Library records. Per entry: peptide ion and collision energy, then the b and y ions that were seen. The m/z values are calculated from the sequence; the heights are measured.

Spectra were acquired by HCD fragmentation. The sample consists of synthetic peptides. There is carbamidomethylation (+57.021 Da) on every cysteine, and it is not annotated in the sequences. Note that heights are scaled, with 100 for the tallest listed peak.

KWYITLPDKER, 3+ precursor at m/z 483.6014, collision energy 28
175.12; 5% "y1"
216.63; 3% "y3 2+"
304.16; 3% "y2"
315.18; 3% "b2"
322.67; 100% "y5 2+"
346.69; 4% "b5 2+"
379.21; 6% "y6 2+"
429.74; 4% "y7 2+"
432.26; 10% "y3"
486.28; 8% "y8 2+"
547.28; 14% "y4"
567.81; 32% "y9 2+"
591.33; 10% "b4"
644.34; 100% "y5"
660.85; 38% "y10 2+"
692.38; 28% "b5"
757.42; 6% "y6"
805.46; 12% "b6"
858.47; 12% "y7"
971.55; 6% "y8"

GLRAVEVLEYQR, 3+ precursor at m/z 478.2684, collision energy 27
171.11; 1% "b2"
175.12; 9% "y1"
303.18; 8% "y2"
313.68; 6% "b6 2+"
327.21; 2% "b3"
354.69; 10% "y5 2+"
363.22; 6% "b7 2+"
466.24; 58% "y3"
497.32; 8% "b5"
595.28; 100% "y4"
626.36; 78% "b6"
708.37; 51% "y5"
725.43; 79% "b7"
807.44; 9% "y6"
838.51; 13% "b8"
967.56; 6% "b9"

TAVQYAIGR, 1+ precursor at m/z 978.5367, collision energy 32
173.09; 36% "b2"
175.12; 100% "y1"
232.14; 34% "y2"
272.16; 38% "b3"
345.22; 23% "y3"
400.22; 80% "b4"
563.28; 78% "b5"
579.32; 34% "y5"
634.32; 93% "b6"
747.40; 36% "b7"

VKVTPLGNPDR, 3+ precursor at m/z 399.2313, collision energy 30
175.12; 45% "y1"
194.10; 28% "y3 2+"
228.17; 6% "b2"
263.17; 15% "b5 2+"
290.15; 14% "y2"
327.24; 3% "b3"
384.70; 5% "y7 2+"
387.20; 94% "y3"
428.29; 19% "b4"
501.24; 20% "y4"
525.34; 10% "b5"
558.26; 100% "y5"
638.42; 2% "b6"
671.35; 12% "y6"
695.45; 7% "b7"
768.40; 4% "y7"

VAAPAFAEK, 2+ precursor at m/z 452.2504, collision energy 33
147.11; 42% "y1"
171.11; 100% "b2"
242.15; 11% "b3"
276.16; 11% "y2"
331.68; 51% "y6 2+"
347.19; 26% "y3"
367.20; 5% "y7 2+"
494.26; 33% "y4"
565.30; 29% "y5"
662.35; 86% "y6"
733.39; 45% "y7"
804.43; 35% "y8"

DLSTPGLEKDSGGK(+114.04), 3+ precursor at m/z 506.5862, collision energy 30
229.12; 16% "b2"
261.16; 8% "y1"
316.15; 3% "b3"
318.18; 4% "y2"
375.20; 3% "y3"
462.23; 3% "y4"
474.24; 2% "y8 2+"
502.75; 2% "y9 2+"
551.28; 100% "y10 2+"
577.26; 2% "y5"
601.80; 8% "y11 2+"
645.32; 4% "y12 2+"
705.35; 4% "y6"
834.40; 6% "y7"
947.48; 4% "y8"
1004.50; 7% "y9"
1101.55; 10% "y10"

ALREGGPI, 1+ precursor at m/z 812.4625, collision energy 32
185.13; 25% "b2"
229.15; 100% "y2"
286.18; 21% "y3"
341.23; 64% "b3"
470.27; 54% "b4"
584.32; 32% "b6"
628.34; 43% "y6"

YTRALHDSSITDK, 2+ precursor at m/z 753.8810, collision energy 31
147.11; 39% "y1"
262.14; 41% "y2"
363.19; 77% "y3"
421.22; 13% "b3"
429.22; 13% "b7 2+"
472.73; 17% "b8 2+"
476.27; 11% "y4"
492.26; 3% "b4"
516.25; 47% "b9 2+"
563.30; 11% "y5"
572.79; 20% "b10 2+"
605.34; 23% "b5"
623.31; 19% "b11 2+"
650.34; 57% "y6"
680.83; 100% "b12 2+"
742.40; 27% "b6"
765.36; 17% "y7"
857.43; 70% "b7"
902.42; 11% "y8"
944.46; 11% "b8"
1031.49; 18% "b9"
1144.57; 49% "b10"
1245.62; 16% "b11"
1360.65; 28% "b12"

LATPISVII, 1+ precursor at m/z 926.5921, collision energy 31
185.13; 28% "b2"
245.19; 36% "y2"
286.18; 53% "b3"
383.23; 49% "b4"
431.29; 17% "y4"
496.31; 40% "b5"
583.34; 47% "b6"
641.42; 100% "y6"
682.41; 64% "b7"
795.50; 21% "b8"

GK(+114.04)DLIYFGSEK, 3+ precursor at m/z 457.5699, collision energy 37
147.11; 39% "y1"
208.10; 3% "b3 2+"
276.16; 21% "y2"
284.14; 8% "y5 2+"
300.17; 14% "b2"
363.19; 27% "y3"
415.19; 48% "b3"
420.21; 100% "y4"
422.22; 2% "y7 2+"
528.28; 40% "b4"
567.28; 95% "y5"
641.36; 15% "b5"
730.34; 61% "y6"
804.43; 2% "b6"
843.42; 6% "y7"

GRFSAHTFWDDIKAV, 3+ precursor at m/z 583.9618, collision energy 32
118.09; 10% "y1"
189.12; 19% "y2"
317.22; 12% "y3"
328.67; 26% "b6 2+"
379.19; 28% "b7 2+"
430.30; 5% "y4"
448.23; 1% "b4"
452.72; 13% "b8 2+"
519.27; 17% "b5"
545.76; 7% "b9 2+"
603.28; 15% "b10 2+"
656.33; 19% "b6"
660.36; 3% "y6"
660.79; 100% "b11 2+"
717.33; 14% "b12 2+"
757.37; 6% "b7"
781.38; 1% "b13 2+"
816.90; 2% "b14 2+"
846.44; 6% "y7"
904.44; 7% "b8"
993.50; 3% "y8"
1094.55; 1% "y9"
1320.58; 6% "b11"